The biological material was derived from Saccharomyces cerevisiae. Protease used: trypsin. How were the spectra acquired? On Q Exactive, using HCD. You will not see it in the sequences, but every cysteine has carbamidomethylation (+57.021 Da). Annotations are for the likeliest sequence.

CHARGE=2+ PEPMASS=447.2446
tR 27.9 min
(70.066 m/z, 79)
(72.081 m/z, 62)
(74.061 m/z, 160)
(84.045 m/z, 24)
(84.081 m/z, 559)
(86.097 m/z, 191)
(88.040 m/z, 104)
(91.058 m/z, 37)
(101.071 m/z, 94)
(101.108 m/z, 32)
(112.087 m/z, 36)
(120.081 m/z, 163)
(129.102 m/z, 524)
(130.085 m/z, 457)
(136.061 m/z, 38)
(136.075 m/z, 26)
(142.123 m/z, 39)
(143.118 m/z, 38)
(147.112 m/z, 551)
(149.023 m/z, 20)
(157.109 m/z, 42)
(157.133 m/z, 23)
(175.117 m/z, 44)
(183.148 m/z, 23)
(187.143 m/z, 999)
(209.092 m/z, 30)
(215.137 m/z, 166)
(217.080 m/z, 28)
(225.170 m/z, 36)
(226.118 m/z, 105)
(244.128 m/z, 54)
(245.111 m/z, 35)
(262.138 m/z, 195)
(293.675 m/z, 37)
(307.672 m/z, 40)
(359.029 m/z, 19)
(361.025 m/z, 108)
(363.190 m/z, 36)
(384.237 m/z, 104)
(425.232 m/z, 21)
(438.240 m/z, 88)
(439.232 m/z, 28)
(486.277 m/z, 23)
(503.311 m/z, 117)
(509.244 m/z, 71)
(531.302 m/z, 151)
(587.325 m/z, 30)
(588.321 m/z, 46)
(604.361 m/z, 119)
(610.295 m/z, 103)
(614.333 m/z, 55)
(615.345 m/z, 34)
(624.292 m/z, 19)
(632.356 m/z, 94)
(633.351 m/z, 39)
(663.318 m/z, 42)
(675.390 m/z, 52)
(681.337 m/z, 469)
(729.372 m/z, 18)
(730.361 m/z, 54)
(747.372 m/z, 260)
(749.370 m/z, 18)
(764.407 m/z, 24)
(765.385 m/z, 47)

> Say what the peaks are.
147.112 = y1 | 262.138 = y2 | 363.190 = y3 | 624.292 = y6 | 384.237 = b4 | 531.302 = b5 | 632.356 = b6 | 747.372 = b7 | 129.102 = y1-H2O | 130.085 = y1-NH3 | 244.128 = y2-H2O | 245.111 = y2-NH3 | 614.333 = b6-H2O | 307.672 = b6-H2O(2+) | 729.372 = b7-H2O | 730.361 = b7-NH3 | 438.240 = precursor-H2O(2+) | 74.061 = imm(T) | 84.081 = imm(K-NH3) | 86.097 = imm(L/I) | 88.040 = imm(D) | 101.108 = imm(K) | 112.087 = imm(R-NH3) | 120.081 = imm(F)

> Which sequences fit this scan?
RLGGFTDK (confidence 0.99)

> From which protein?
6-phosphogluconate dehydrogenase, decarboxylating 1 (GND1, P38720), residues 205 to 212.

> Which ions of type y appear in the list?
y1, y2, y3 and y6.